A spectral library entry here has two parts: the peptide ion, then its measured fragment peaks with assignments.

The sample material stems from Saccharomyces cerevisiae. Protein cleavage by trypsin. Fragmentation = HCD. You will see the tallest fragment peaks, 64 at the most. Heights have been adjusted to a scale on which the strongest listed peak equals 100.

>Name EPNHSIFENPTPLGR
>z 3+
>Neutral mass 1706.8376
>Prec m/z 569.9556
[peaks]
102.055(22) (a1)
110.072(26) (imm. H)
120.081(72) (imm. F)
129.102(33)
130.087(13)
136.076(31)
140.144(8)
143.119(15)
147.114(15)
159.092(7)
171.113(25)
173.130(7)
175.119(21) (y1)
183.151(8)
185.167(7)
199.109(13) (a2)
199.181(6)
201.124(9)
211.146(9)
215.140(9)
221.644(7) (y4++)
226.083(6)
227.175(6)
229.156(18)
247.145(8)
249.126(6)
251.103(64)
258.147(8)
277.121(7)
279.099(55)
301.190(9)
316.664(6)
320.692(8) (y6++)
345.227(6) (y3)
350.136(37)
360.688(10)
399.198(14)
416.227(48)
432.199(7)
442.278(100) (y4)
460.200(9) (b4-H2O)
504.258(11)
505.269(28)
506.266(9)
529.214(8)
543.326(13) (y5)
545.272(14)
547.229(13) (b5-H2O)
551.385(9)
553.315(6)
560.262(7)
622.368(12) (y6-H2O)
640.384(43) (y6)
642.301(12)
660.313(31) (b6-H2O)
678.330(7) (b6)
692.338(82)
791.405(39)
807.384(19) (b7-H2O)
825.383(8) (b7)
862.443(35)
936.420(9) (b8-H2O)
1009.427(7)
1050.476(11) (b9-H2O)
END
Certainty: 99%

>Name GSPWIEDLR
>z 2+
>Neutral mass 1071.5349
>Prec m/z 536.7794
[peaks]
110.072(4)
115.087(4)
117.066(9) (a2)
120.081(6)
125.072(26)
129.103(9)
130.065(5)
130.087(4)
132.082(7)
136.077(5)
143.046(9)
145.061(6) (b2)
147.066(10)
147.114(7)
149.046(51)
150.046(5)
157.098(4)
159.092(17) (imm. W)
167.056(10)
175.120(13) (y1)
183.150(5)
187.087(7)
196.110(4)
221.086(15)
223.065(10)
224.104(8) (b3-H2O)
226.121(5)
233.167(3)
239.097(6)
256.146(45)
261.162(4)
271.181(4) (y2-NH3)
272.180(5)
274.120(22)
281.053(98)
284.104(3)
284.141(47)
288.204(91) (y2)
299.063(93)
302.114(3)
318.183(7)
326.967(11)
340.162(6)
341.020(12)
344.978(14)
358.165(3) (int IED)
359.031(13)
386.212(10)
389.258(3)
397.226(5) (int PWI)
400.201(5)
403.235(9) (y3)
415.039(54)
464.750(27) (y7++)
503.109(6)
526.243(7)
532.276(30) (y4)
546.307(4)
641.298(11) (int PWIED)
645.360(100) (y5)
674.367(4)
771.416(18)
831.440(82) (y6)
928.491(19) (y7)
END
Certainty: 99%

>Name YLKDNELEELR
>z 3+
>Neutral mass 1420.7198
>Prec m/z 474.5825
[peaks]
102.055(8) (imm. E)
110.072(5)
115.087(10)
120.081(100)
129.103(15)
130.087(5)
136.076(29) (imm. Y)
143.082(7)
147.114(7)
158.093(6) (y1-NH3)
159.077(2)
159.114(4)
169.135(5)
173.129(9)
175.119(18) (y1)
183.113(4)
191.118(4)
197.130(3)
201.124(29)
214.157(3)
219.114(3)
229.119(14)
232.141(14)
233.166(24)
245.130(6)
249.160(9) (a2)
261.161(7)
271.178(3) (y2-NH3)
274.188(8)
277.156(2) (b2)
288.205(5) (y2)
290.151(12)
294.183(3)
301.189(13)
338.185(2)
347.170(11)
359.242(3)
375.242(3)
376.186(2)
417.248(4) (y3)
462.197(9)
490.261(4)
528.282(3) (y4-H2O)
534.259(2)
546.288(12) (y4)
547.286(74)
552.270(5)
572.329(3)
575.275(6)
583.324(3)
618.286(2)
635.354(4)
659.376(5) (y5)
660.371(38)
665.354(2)
672.370(5)
688.367(5)
722.350(26)
759.422(2)
760.442(3)
763.367(2) (b6)
807.440(14)
851.395(6)
1017.494(3) (y8)
END
Certainty: 99%

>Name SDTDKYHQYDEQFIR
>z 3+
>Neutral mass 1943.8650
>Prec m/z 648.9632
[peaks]
101.071(36) (imm. Q)
110.072(67) (imm. H)
116.071(27)
120.081(38) (imm. F)
129.102(65)
136.076(41) (imm. Y)
143.082(20)
147.114(17)
156.077(76)
157.061(38)
161.093(32)
171.077(18)
171.114(12)
175.072(28) (a2)
175.120(39) (y1)
185.165(15)
187.145(12)
189.088(42)
203.067(31) (b2)
213.099(25)
263.104(11)
284.162(24)
286.141(15)
302.100(16)
319.701(11)
327.143(19)
338.158(19)
384.164(100)
432.250(14)
432.704(16)
461.164(17)
482.176(35)
497.245(62)
517.773(49)
540.761(20) (y8-H2O++)
563.336(13) (y4)
584.324(32)
589.298(16)
591.280(14)
608.282(22)
618.300(27) (y9++)
626.294(39)
627.285(18)
645.309(14)
692.381(30) (y5)
705.365(12)
718.347(25)
739.370(27)
806.428(14)
807.404(47) (y6)
821.382(26) (y12++)
847.368(23) (b7)
863.390(13) (y13-NH3++)
871.911(51) (y13++)
917.466(12)
929.429(15) (y14++)
937.466(23)
970.464(62) (y7)
1034.526(44)
1081.495(18) (y8-NH3)
1098.522(38) (y8)
1235.613(22)
1398.645(14) (y10)
1679.921(12)
END
Certainty: 99%